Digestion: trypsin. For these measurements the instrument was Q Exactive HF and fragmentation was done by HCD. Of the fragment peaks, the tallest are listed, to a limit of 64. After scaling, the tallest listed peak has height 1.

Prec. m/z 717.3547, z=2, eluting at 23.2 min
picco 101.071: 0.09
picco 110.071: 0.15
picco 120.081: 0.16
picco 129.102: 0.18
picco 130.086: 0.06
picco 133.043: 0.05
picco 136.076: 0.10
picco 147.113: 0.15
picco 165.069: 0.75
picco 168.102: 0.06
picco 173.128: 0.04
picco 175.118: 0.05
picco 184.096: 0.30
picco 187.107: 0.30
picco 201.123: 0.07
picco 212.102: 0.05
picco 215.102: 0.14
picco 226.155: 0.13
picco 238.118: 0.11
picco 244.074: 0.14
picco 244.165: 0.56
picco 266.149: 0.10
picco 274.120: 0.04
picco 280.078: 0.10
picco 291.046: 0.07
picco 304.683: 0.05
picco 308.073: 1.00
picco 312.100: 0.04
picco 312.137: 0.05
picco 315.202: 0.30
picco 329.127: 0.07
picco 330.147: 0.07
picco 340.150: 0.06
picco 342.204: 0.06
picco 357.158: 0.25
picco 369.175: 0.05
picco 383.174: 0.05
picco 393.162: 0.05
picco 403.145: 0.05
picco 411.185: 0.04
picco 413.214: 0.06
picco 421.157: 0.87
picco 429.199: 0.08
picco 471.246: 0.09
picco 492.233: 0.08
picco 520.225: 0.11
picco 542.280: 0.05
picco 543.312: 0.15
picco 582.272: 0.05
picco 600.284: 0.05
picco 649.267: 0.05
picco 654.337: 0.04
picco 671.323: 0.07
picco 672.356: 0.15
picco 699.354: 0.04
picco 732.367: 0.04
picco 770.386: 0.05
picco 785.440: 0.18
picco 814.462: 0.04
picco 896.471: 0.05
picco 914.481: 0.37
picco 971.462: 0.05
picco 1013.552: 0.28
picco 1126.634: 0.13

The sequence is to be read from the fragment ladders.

The precursor ion (m/z 717.3547, charge 2+) has a neutral mass of 1432.695 Da.

y ladder as read from the C-terminus, with water plus a proton (19.018) as the base:
y1 147.113: +128.095 = K
y2 244.165: +97.052 = P
y3 315.202: +71.037 = A
y(n) 543.312: +228.110 = maybe D + L/I, or E + V, or M + P; order not shown
y(n) 672.356: +129.044 = E
y(n) 785.440: +113.084 = L/I
y(n) 914.481: +129.041 = E
y(n) 1013.552: +99.071 = V
y(n) 1126.634: +113.082 = L/I
The last y ion falls 307.07 short of MH+, which corresponds to maybe C(+57.02) + M(+15.99); order not shown

b ladder, read from the N-terminal end, beginning with a proton (1.007):
b2 308.073: +307.066 = maybe C(+57.02) + M(+15.99); order not shown
b3 421.157: +113.084 = L/I
b4 520.225: +99.068 = V
b5 649.267: +129.042 = E

These singly charged ions give only part of the sequence: <gap 307.066>LVELE<gap 228.110>APK. L is written for L/I.

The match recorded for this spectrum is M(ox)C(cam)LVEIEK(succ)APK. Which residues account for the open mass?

M(ox)C(cam) weighs 307.066, for the gap of 307.066.
K(succ) weighs 228.111, for the gap of 228.110.
Whole peptide: calculated 1432.694 Da, measured 1432.695.

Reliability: 99%
Ion assignments: [(129.102, "y1-H2O"), (130.086, "y1-NH3"), (133.043, "immonium C(cam)"), (147.113, "y1"), (226.155, "y2-H2O"), (244.074, "b2-CH4SO"), (244.165, "y2"), (274.120, "int C(cam)L"), (280.078, "a2"), (308.073, "b2"), (315.202, "y3"), (342.204, "int LVE"), (357.158, "b3-CH4SO"), (393.162, "a3"), (403.145, "b3-H2O"), (411.185, "int EK(succ)A-H2O"), (421.157, "b3"), (429.199, "int EK(succ)A"), (471.246, "int IEK(succ)"), (492.233, "a4"), (520.225, "b4"), (542.280, "int IEK(succ)A"), (543.312, "y4"), (600.284, "int EIEK(succ)"), (649.267, "b5"), (672.356, "y5"), (785.440, "y6"), (896.471, "y7-H2O"), (914.481, "y7"), (1013.552, "y8"), (1126.634, "y9")]